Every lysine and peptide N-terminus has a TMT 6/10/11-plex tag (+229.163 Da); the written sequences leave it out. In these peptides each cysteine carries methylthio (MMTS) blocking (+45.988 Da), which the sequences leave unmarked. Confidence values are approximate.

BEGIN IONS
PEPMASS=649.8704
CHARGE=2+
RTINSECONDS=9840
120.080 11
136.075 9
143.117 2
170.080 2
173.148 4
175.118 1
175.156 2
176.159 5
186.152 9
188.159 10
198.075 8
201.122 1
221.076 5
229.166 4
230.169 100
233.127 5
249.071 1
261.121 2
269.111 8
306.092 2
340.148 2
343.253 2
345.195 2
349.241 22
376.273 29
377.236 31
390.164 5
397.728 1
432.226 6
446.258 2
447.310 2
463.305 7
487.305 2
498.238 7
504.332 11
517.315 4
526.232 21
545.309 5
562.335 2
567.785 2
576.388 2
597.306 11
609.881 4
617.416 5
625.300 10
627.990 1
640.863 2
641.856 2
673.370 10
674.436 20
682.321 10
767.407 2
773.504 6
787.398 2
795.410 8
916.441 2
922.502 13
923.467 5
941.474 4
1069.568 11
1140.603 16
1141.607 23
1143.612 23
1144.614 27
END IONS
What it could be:
#1 FCVGLQK [0.99]
Mods: only the fixed ones
Elemental formula: C53[13C]8H101N11[15N]2O13S2
Calculated monoisotopic mass: 1297.7292 Da
Cleavages seen: 6 of 6
Precursor neutral mass: 1297.726 Da
Order taken from the database: none
Explained peaks:
376.273	y1
504.332	y2
617.416	y3
674.436	y4
773.504	y5
922.502	y6
377.236	b1
526.232	b2
625.300	b3
682.321	b4
795.410	b5
923.467	b6
487.305	y2-NH3
349.241	a1
498.238	a2
597.306	a3
767.407	a5
640.863	precursor-H2O(2+)
306.092	internal CVG
120.080	Imm-F
230.169	cleaved tag

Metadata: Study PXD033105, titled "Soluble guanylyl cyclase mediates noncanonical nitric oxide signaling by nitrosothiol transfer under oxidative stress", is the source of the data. Species listed for the study: Mus musculus and Rattus norvegicus. The study asks how soluble guanylyl cyclase (GC1) alpha subunit transfers nitrosothiols to other proteins (transnitrosation) under oxidative stress, including to oxidized thioredoxin 1 and RhoA. Cysteine S-nitrosation targets were identified by TMT-labelled quantitative proteomics with biotin-switch enrichment of modified peptides. The protein sample was treated with trypsin for digestion. The peptides were measured on Q Exactive HF.